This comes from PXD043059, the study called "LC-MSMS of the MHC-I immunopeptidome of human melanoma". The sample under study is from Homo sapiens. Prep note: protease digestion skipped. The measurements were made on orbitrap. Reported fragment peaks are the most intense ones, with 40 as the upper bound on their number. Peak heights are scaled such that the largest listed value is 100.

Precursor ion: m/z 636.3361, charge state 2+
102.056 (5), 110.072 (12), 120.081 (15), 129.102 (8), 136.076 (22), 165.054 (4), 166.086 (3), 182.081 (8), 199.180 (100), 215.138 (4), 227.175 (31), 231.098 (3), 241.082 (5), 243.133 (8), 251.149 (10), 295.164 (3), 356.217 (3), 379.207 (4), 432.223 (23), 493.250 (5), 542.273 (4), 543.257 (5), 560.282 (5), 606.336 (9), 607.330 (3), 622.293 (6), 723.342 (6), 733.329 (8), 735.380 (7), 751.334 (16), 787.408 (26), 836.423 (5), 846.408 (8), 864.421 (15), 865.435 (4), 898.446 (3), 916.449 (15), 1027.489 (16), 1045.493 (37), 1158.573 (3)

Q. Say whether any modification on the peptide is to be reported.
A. The answer is no.

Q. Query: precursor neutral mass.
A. That works out to 1270.658 Da: (m/z − 1.00728) × 2.

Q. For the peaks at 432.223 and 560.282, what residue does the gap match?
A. Spacing 128.059 -> glutamine (Q), residue mass 128.059.

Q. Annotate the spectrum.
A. 102.056 = imm. E | 110.072 = imm. H | 136.076 = imm. Y | 182.081 = y1 | 199.180 = a2 | 215.138 = IE-CO internal | 227.175 = b2 | 243.133 = IE internal | 251.149 = HL internal | 295.164 = y2 | 356.217 = b3 | 379.207 = LQH internal | 432.223 = y3 | 542.273 = y4-H2O | 543.257 = y4-NH3 | 560.282 = y4 | 787.408 = y7 | 898.446 = y8-H2O | 916.449 = y8 | 1027.489 = y9-H2O | 1045.493 = y9 | 1158.573 = y10

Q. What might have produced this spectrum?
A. LIEEGGLQHLY
ID confidence: confident

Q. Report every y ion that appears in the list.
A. y1, y2, y3, y4, y7, y8, y9 and y10.